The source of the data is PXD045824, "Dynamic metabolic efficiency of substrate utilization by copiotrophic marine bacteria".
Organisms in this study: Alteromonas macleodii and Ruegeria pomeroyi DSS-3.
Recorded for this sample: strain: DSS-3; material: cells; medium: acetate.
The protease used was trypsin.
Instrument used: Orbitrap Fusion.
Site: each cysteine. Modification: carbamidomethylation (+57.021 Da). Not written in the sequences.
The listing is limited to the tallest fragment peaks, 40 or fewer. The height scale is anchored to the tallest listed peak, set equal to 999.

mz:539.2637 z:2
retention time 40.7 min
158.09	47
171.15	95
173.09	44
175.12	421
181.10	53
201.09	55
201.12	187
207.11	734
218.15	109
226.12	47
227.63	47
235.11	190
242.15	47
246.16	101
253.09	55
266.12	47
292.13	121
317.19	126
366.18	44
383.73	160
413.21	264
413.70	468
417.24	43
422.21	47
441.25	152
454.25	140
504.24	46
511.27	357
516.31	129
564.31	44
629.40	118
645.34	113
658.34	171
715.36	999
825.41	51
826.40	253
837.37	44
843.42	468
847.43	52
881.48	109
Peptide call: AYQGFGHAAR
ID confidence: 0.99
PTMs: none; Elemental formula: C48H68N16O13; Precursor mass error: -2.2 ppm; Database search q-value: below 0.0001; Species: Ruegeria pomeroyi; Neutral mass: 1076.513 Da; Stretches of unproven order: A1-Y2
Fragment annotation: 158.09 y_1-NH3, 175.12 y_1, 207.11 a_2, 235.11 b_2, 246.16 y_2, 266.12 int. GHA, 292.13 int. YQ, 317.19 y_3, 413.70 y_8-NH3²⁺, 422.21 y_8²⁺, 454.25 y_4, 511.27 y_5, 658.34 y_6, 715.36 y_7, 826.40 y_8-NH3, 843.42 y_8